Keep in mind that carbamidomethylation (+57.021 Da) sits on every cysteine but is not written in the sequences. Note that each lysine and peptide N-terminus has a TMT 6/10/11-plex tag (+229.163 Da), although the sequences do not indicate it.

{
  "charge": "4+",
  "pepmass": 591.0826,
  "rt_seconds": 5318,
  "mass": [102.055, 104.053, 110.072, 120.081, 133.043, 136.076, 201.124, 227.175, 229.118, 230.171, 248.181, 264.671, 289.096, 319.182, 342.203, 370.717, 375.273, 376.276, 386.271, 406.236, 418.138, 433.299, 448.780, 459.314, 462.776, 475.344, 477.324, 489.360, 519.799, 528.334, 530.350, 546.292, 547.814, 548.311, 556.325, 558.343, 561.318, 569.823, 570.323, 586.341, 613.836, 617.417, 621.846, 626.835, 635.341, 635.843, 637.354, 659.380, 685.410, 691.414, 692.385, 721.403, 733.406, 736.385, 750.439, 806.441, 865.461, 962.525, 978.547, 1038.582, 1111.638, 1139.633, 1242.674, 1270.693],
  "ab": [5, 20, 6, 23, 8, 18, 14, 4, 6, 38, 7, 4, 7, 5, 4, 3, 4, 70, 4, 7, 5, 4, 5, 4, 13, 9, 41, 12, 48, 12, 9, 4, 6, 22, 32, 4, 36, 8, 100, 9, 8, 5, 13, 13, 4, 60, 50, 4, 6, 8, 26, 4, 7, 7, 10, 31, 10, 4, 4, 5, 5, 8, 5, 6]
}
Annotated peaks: 102.06 is imm. E, 104.05 is imm. M, 133.04 is imm. C(cam), 201.12 is internal LD-CO, 227.18 is internal IL, 229.12 is internal LD, 230.17 is whole tag, 319.18 is y3++, 342.20 is internal ILD, 370.72 is b4++, 376.28 is y1, 386.27 is b1, 406.24 is b5++, 459.31 is y2-H2O, 462.78 is b6++, 477.32 is y2, 519.80 is b7++, 561.32 is b8-H2O++, 570.32 is b8++, 626.84 is b9-H2O++, 635.84 is b9++, 637.35 is y3, 692.39 is b10++, 733.41 is y4-NH3, 750.44 is y4, 806.44 is b12++, 865.46 is y5, 978.55 is y6, 1038.58 is b7, 1111.64 is a8, 1139.63 is b8
Sequence: RPQEALNTMILDICTK
Confidence: secure
Other possibilities: none close
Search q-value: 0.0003

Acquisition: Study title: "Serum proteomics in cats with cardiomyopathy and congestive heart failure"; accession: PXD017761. Organism(s): Felis catus. Experimental condition: material: serum. Digested with trypsin. Instrument | Q Exactive.